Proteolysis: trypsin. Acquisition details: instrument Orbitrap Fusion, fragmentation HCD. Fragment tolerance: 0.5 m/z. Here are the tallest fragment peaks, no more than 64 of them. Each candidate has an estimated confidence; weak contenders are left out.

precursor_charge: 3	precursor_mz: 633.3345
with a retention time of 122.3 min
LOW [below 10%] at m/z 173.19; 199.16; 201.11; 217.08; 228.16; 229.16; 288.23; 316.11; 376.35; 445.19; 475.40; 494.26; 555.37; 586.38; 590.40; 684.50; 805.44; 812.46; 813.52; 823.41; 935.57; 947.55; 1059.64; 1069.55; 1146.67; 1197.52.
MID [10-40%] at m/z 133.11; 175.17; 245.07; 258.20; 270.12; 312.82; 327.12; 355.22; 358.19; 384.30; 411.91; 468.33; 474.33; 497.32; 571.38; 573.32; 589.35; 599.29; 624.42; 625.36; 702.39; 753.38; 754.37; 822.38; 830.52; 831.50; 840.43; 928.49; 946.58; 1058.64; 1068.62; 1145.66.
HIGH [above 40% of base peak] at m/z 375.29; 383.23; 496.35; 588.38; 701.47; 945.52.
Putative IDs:
1) PGDIIQESLDELNVSLR (prob. 0.99)
Molecular formula: C81H136N22O30
Theoretical neutral mass: 1896.9793 Da
Precursor error: +1.3 ppm
Cleavages seen: 14 of 16
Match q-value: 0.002
Identified fragments:
y1: 175.17
y2: 288.23
y3: 375.29
y4: 474.33
y5: 588.38
y6: 701.47
y7: 830.52
y8: 945.52
y9: 1058.64
y10: 1145.66
y10++: 573.32
b3: 270.12
b4: 383.23
b5: 496.35
b6: 624.42
b7: 753.38
b8: 840.43
b10: 1068.62
b11: 1197.52
b11++: 599.29
y3-NH3: 358.19
y5-NH3: 571.38
y6-NH3: 684.50
y7-H2O: 812.46
y7-NH3: 813.52
y8-NH3: 928.49
b8-H2O++: 411.91
b9-H2O: 935.57
a4: 355.22
a5 or b9-H2O++: 468.33
y3 13C: 376.35
b4 13C: 384.30
y4 13C: 475.40
b5 13C: 497.32
y5 13C: 589.35
b6 13C: 625.36
y6 13C: 702.39
b7 13C: 754.37
y7 13C: 831.50
y8 13C: 946.58
y9 13C: 1059.64
b10 13C: 1069.55
y10 13C: 1146.67